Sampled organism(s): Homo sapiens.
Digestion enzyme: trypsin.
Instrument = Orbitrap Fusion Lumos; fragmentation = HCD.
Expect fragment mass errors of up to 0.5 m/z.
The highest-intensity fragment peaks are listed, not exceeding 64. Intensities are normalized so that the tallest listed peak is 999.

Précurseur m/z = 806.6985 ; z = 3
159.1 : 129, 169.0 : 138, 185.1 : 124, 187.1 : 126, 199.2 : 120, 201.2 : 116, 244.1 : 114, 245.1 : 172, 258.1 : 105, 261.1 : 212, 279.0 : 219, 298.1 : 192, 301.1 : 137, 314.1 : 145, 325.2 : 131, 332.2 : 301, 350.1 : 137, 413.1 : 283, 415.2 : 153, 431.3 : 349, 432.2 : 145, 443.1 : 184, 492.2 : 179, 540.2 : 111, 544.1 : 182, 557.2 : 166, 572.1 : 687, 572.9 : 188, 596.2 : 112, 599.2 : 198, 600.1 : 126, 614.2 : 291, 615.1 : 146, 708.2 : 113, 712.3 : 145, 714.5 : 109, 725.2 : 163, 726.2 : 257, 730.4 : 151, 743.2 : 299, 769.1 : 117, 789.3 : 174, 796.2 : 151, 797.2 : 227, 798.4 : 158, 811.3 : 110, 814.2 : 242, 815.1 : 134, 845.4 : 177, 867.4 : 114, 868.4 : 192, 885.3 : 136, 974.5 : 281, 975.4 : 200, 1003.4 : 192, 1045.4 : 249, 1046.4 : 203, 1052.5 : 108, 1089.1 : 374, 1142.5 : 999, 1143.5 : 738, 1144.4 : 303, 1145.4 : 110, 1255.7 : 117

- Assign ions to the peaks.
  - imm W, 159.1
- y2-NH3, 244.1
- y2, 261.1
- b3 or y3-H2O, 314.1
- y3, 332.2
- y4, 431.3
- b4, 443.1
- b5, 557.2
- y10²⁺, 572.1
- b6, 614.2
- b6 M+1, 615.1
- b7-H2O, 725.2
- b7-NH3, 726.2
- y6, 730.4
- b7, 743.2
- b8-H2O, 796.2
- b8-NH3, 797.2
- b8, 814.2
- b8 M+1, 815.1
- y7, 845.4
- b9, 885.3
- y8, 974.5
- y8 M+1, 975.4
- y9, 1045.4
- y9 M+1, 1046.4
- y10, 1142.5
- y10 M+1, 1143.5
- y11, 1255.7

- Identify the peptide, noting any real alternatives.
  [Gln->pyro-Glu]-QSDENGEAAYDLPAEDWIVANK, probability 99%

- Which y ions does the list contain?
  y2, y3, y4, y6, y7, y8, y9, y10 and y11.

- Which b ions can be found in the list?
  b4, b5, b6, b7, b8 and b9.

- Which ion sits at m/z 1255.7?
  The signal at m/z 1255.7 corresponds to y11, namely the last 11 residues (LPAEDWIVANK), charge 1+.

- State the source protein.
  Myosin-binding protein C, slow-type (MYBPC1, Q00872), residues 766 to 787.